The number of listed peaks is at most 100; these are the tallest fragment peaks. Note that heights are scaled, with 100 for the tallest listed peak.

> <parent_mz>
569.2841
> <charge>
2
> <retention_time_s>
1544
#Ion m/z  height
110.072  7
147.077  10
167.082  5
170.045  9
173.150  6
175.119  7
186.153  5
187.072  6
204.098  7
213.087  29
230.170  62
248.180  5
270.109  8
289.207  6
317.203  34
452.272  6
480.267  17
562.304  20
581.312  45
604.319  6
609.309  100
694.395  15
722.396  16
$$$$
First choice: (tmt)-SYELPDGQ
Probability: 99%
Not ruled out: none
Monoisotopic mass: 1136.5553 Da | Mass error: -1.4 ppm | Bonds covered: 6 of 7 | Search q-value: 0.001 | Observed mass: 1136.554 Da
Marked peaks: 609.309 b3, 230.170 intact tag, 581.312 a3, 317.203 b1, 213.087 int(PD), 480.267 b2, 722.396 b4, 694.395 a4, 147.077 y1, 270.109 int(PDG), 204.098 y2, 289.207 a1, 452.272 a2, 187.072 y2-NH3

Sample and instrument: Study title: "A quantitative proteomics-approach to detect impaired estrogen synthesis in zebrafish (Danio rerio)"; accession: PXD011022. The biological source of the sample is Danio rerio. The protease used was trypsin. Spectra were acquired on Q Exactive.